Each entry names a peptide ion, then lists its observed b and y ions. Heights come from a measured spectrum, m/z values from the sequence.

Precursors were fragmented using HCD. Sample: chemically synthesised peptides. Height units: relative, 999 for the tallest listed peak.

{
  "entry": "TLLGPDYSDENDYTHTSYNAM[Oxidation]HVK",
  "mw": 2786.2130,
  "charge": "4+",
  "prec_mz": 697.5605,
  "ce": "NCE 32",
  "peakList": [[147.113, 60, "y1"], [215.139, 999, "b2"], [246.181, 70, "y2"], [301.160, 20, "y5 2+"], [328.223, 120, "b3"], [358.181, 10, "y6 2+"], [383.240, 110, "y3"], [385.245, 60, "b4"], [483.229, 10, "y8 2+"], [530.276, 60, "y4"], [597.324, 90, "b6"], [601.313, 60, "y5"], [602.282, 130, "y10 2+"], [652.806, 100, "y11 2+"], [715.356, 70, "y6"], [734.338, 120, "y12 2+"], [760.388, 50, "b7"], [791.851, 140, "y13 2+"], [801.666, 200, "y20 3+"], [820.673, 80, "y21 3+"], [848.873, 210, "y14 2+"], [858.368, 30, "y22 3+"], [878.419, 70, "y7"], [913.394, 130, "y15 2+"], [955.408, 10, "b17 2+"], [965.451, 160, "y8"], [970.908, 220, "y16 2+"], [1014.424, 360, "y17 2+"], [1066.499, 150, "y9"], [1095.955, 150, "y18 2+"], [1153.469, 100, "y19 2+"], [1201.995, 10, "y20 2+"], [1203.557, 70, "y10"], [1205.532, 20, "b11"], [1230.506, 20, "y21 2+"], [1304.605, 60, "y11"]]
}

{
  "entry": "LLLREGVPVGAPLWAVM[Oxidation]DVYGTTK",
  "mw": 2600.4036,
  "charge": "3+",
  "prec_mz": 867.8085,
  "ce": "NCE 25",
  "peakList": [[147.113, 30, "y1"], [227.175, 30, "b2"], [248.160, 120, "y2"], [349.208, 60, "y3"], [391.250, 10, "b7 2+"], [406.230, 230, "y4"], [439.777, 70, "b8 2+"], [465.715, 10, "y8 2+"], [489.311, 30, "b9 2+"], [496.361, 10, "b4"], [515.250, 70, "y9 2+"], [517.821, 160, "b10 2+"], [550.768, 30, "y10 2+"], [553.340, 310, "b11 2+"], [569.293, 220, "y5"], [601.866, 200, "b12 2+"], [625.403, 10, "b5"], [643.808, 240, "y11 2+"], [658.408, 130, "b13 2+"], [668.361, 70, "y6"], [682.425, 10, "b6"], [700.350, 30, "y12 2+"], [748.876, 869, "y13 2+"], [751.448, 240, "b14 2+"], [781.493, 519, "b7"], [783.388, 170, "y7"], [784.395, 100, "y14 2+"], [786.967, 240, "b15 2+"], [812.906, 20, "y15 2+"], [836.501, 50, "b16 2+"], [910.019, 20, "b17 2+"], [910.966, 140, "y17 2+"], [930.424, 380, "y8"], [967.532, 30, "b18 2+"], [977.614, 130, "b9"], [1017.066, 50, "b19 2+"], [1029.492, 400, "y9"], [1034.636, 90, "b10"], [1098.598, 40, "b20 2+"], [1100.529, 490, "y10"], [1105.673, 999, "b11"], [1286.609, 300, "y11"], [1315.810, 240, "b13"], [1399.693, 50, "y12"], [1496.745, 200, "y13"], [1501.889, 30, "b14"], [1572.926, 30, "b15"], [1624.804, 20, "y15"]]
}

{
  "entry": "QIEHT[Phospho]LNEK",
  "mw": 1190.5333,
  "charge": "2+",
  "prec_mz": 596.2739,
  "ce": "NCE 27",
  "peakList": [[147.113, 889, "y1"], [242.150, 669, "b2"], [276.155, 539, "y2"], [371.193, 250, "b3"], [390.198, 889, "y3"], [411.181, 639, "y6 2+"], [475.703, 480, "y7 2+"], [503.282, 889, "y4"], [508.251, 180, "b4"], [532.245, 350, "y8 2+"], [684.296, 509, "y5"], [821.355, 699, "y6"], [916.392, 160, "b7"], [950.398, 999, "y7"], [1045.435, 220, "b8"], [1063.482, 100, "y8"]]
}

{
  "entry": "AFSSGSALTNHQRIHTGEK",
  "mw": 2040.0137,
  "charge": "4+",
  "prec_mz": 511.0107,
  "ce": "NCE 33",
  "peakList": [[147.113, 200, "y1"], [219.113, 360, "b2"], [333.177, 110, "y3"], [434.225, 220, "y4"], [478.592, 70, "y12 3+"], [484.767, 70, "y8 2+"], [531.281, 140, "y14 3+"], [537.254, 40, "b11 2+"], [550.289, 240, "y15 3+"], [553.297, 190, "y9 2+"], [571.283, 120, "y5"], [579.299, 210, "y16 3+"], [608.310, 150, "y17 3+"], [610.318, 210, "y10 2+"], [632.310, 30, "b18 3+"], [660.842, 889, "y11 2+"], [684.367, 50, "y6"], [717.384, 659, "y12 2+"], [752.903, 559, "y13 2+"], [796.419, 450, "y14 2+"], [804.406, 50, "b15 2+"], [824.929, 999, "y15 2+"], [840.469, 50, "y7"], [868.445, 280, "y16 2+"], [911.961, 50, "y17 2+"], [968.527, 80, "y8"], [1219.629, 50, "y10"], [1320.677, 30, "y11"]]
}

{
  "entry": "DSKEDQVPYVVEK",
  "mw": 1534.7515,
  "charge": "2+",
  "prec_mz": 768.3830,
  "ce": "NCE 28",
  "peakList": [[147.113, 150, "y1"], [203.066, 10, "b2"], [276.155, 270, "y2"], [331.161, 80, "b3"], [375.224, 330, "y3"], [450.209, 30, "b8 2+"], [460.204, 200, "b4"], [474.292, 100, "y4"], [531.741, 30, "b9 2+"], [575.231, 170, "b5"], [581.275, 40, "b10 2+"], [630.809, 10, "b11 2+"], [637.356, 40, "y5"], [667.354, 300, "y11 2+"], [703.289, 80, "b6"], [710.870, 430, "y12 2+"], [734.408, 999, "y6"], [802.358, 360, "b7"], [833.477, 200, "y7"], [899.411, 10, "b8"], [961.535, 130, "y8"], [1062.474, 100, "b9"], [1076.562, 290, "y9"], [1161.542, 140, "b10"], [1205.605, 290, "y10"], [1260.611, 90, "b11"], [1389.653, 50, "b12"]]
}

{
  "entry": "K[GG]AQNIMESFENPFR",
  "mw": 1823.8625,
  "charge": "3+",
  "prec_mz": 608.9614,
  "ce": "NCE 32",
  "peakList": [[175.119, 230, "y1"], [210.124, 40, "y3 2+"], [278.646, 40, "b4 2+"], [314.182, 90, "b2"], [322.187, 40, "y2"], [335.188, 50, "b5 2+"], [400.708, 20, "b6 2+"], [405.201, 50, "y6 2+"], [419.240, 450, "y3"], [442.241, 110, "b3"], [465.229, 20, "b7 2+"], [533.283, 629, "y4"], [556.284, 539, "b4"], [662.326, 819, "y5"], [669.368, 999, "b5"], [800.408, 210, "b6"], [809.394, 420, "y6"], [896.426, 869, "y7"], [929.451, 100, "b7"], [1016.483, 80, "b8"], [1025.469, 819, "y8"], [1156.509, 240, "y9"]]
}

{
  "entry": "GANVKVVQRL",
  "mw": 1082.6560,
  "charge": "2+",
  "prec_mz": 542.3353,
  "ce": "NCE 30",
  "peakList": [[129.066, 80, "b2"], [243.109, 669, "b3"], [288.203, 60, "y2"], [342.177, 390, "b4"], [371.750, 170, "y6 2+"], [416.262, 150, "y3"], [421.285, 160, "y7 2+"], [476.788, 210, "b9 2+"], [478.306, 360, "y8 2+"], [513.825, 80, "y9 2+"], [515.330, 490, "y4"], [569.341, 210, "b6"], [614.398, 999, "y5"], [668.409, 70, "b7"], [742.493, 999, "y6"], [796.468, 30, "b8"], [841.562, 140, "y7"], [955.605, 40, "y8"]]
}

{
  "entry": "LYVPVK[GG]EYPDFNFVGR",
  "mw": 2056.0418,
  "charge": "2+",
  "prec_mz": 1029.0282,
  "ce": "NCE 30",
  "peakList": [[175.119, 30, "y1"], [232.140, 70, "y2"], [277.155, 470, "b2"], [331.209, 40, "y3"], [376.223, 50, "b3"], [473.276, 40, "b4"], [478.277, 40, "y4"], [592.320, 50, "y5"], [739.389, 210, "y6"], [743.360, 200, "y11 2+"], [792.894, 60, "y12 2+"], [814.482, 30, "b6"], [841.420, 999, "y13 2+"], [854.416, 40, "y7"], [890.954, 160, "y14 2+"], [951.468, 629, "y8"], [972.486, 30, "y15 2+"], [1106.588, 20, "b8"], [1114.532, 380, "y9"], [1243.574, 310, "y10"], [1485.712, 150, "y11"], [1584.781, 30, "y12"], [1681.833, 240, "y13"]]
}

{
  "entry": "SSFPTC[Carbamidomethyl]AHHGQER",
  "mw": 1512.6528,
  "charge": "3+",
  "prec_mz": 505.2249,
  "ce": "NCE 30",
  "peakList": [[175.071, 60, "b2"], [175.119, 30, "y1"], [245.124, 10, "y4 2+"], [313.654, 50, "y5 2+"], [382.183, 30, "y6 2+"], [489.242, 110, "y4"], [497.717, 120, "y8 2+"], [548.241, 260, "y9 2+"], [596.767, 999, "y10 2+"], [626.300, 140, "y5"], [670.302, 190, "y11 2+"], [713.818, 20, "y12 2+"], [763.359, 70, "y6"], [834.397, 40, "y7"], [994.427, 30, "y8"], [1095.475, 20, "y9"]]
}